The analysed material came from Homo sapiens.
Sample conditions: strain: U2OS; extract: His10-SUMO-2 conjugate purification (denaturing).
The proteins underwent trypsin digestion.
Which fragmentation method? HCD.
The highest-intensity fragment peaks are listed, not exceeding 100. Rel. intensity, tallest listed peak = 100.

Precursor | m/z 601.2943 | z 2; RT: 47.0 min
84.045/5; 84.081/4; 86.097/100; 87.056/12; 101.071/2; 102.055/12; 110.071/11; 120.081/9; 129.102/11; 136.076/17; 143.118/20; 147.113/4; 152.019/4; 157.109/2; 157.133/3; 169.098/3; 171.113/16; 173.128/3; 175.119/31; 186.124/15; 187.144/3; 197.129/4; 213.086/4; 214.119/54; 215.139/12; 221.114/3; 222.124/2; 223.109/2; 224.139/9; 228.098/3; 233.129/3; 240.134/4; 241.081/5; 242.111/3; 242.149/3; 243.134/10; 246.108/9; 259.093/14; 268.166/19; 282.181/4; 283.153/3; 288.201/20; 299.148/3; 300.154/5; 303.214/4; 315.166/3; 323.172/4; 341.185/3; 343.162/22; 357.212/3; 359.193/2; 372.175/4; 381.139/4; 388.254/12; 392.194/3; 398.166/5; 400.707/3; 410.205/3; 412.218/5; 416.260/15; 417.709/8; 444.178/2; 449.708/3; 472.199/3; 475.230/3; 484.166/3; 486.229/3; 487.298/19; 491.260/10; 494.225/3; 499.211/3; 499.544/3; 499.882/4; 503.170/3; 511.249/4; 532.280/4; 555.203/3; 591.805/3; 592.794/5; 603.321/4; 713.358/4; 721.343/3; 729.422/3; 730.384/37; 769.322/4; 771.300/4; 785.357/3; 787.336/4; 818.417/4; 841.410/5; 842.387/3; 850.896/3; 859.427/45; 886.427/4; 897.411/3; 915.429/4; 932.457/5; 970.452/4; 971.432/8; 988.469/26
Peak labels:
84.045: Imm-E-18
86.097: Imm-L/I
87.056: Imm-N
101.071: Imm-Q
102.055: Imm-E
157.109: y1-18
175.119: y1
186.124: a2
214.119: b2
215.139: LE-28 internal
241.081: EE-18 internal
242.149: QL internal
243.134: LE internal
259.093: EE internal
288.201: y2
315.166: a3
343.162: b3
372.175: LEE internal
416.260: y3
472.199: b4
486.229: y8-17^2
487.298: y4
713.358: y6-17
730.384: y6
841.410: y7-18
859.427: y7
970.452: y8-18
988.469: y8
Potential peptides:
#1 [Carbamyl]-GLEEENAQLR | very high, 99%
Modified residues: carbamylation on the N-terminus
Formula: C48H80N16O20
Mass error: +0.5 ppm
Matched intensity: 57%
Protein's organism: Homo sapiens